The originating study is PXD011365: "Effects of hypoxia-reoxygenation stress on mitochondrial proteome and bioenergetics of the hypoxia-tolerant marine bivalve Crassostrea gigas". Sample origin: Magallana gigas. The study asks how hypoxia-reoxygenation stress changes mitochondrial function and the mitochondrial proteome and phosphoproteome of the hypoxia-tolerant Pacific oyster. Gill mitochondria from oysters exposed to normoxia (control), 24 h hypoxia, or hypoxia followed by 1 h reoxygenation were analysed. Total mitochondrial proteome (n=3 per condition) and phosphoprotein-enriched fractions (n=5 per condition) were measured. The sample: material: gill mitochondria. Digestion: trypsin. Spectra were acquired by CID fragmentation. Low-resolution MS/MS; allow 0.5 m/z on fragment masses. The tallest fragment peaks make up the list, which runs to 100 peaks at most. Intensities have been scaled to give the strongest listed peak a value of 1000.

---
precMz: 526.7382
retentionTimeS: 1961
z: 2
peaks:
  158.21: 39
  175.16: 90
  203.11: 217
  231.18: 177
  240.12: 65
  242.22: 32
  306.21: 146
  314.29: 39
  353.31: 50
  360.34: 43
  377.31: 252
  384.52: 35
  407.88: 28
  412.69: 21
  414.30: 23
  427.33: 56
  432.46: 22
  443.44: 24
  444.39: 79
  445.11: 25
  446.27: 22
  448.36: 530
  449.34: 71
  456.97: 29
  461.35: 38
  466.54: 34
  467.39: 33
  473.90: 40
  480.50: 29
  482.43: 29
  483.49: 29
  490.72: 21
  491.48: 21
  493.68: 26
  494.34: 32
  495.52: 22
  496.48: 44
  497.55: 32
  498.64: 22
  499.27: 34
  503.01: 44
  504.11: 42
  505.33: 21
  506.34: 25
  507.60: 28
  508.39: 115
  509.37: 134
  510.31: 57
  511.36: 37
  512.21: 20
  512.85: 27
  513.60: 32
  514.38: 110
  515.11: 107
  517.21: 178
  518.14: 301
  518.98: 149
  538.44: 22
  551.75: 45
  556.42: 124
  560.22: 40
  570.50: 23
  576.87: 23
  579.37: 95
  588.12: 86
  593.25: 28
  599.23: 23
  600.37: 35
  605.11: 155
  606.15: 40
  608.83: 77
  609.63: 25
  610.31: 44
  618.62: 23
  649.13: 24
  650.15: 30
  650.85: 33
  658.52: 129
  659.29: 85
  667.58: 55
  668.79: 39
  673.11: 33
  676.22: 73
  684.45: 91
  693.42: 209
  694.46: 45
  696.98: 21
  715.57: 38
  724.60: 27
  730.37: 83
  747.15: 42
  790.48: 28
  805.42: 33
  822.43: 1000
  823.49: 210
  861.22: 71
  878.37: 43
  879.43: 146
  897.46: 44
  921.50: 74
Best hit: MVENMAAMR - 99%
Modifications: none
Molecular formula: C41H73N13O13S3
Calculated monoisotopic mass: 1051.4613 Da
Intensity explained: 47%
Bonds covered: 8 of 8
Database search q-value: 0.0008
Protein: Uncharacterized protein (A0A8W8HVA5)
Residues: 31-39
Taxon: Magallana gigas
Interpreted peaks: y1 (175.16), a2 (203.11), b2 (231.18), y2 (306.21), y3 (377.31), y4 (448.36), y4 13C (449.34), prec-18^2 (518.14), y5 (579.37), y6 (693.42), y6 13C (694.46), b7-17 (730.37), y7-17 (805.42), y7 (822.43), y7 13C (823.49), b8 (878.37), y8 (921.50)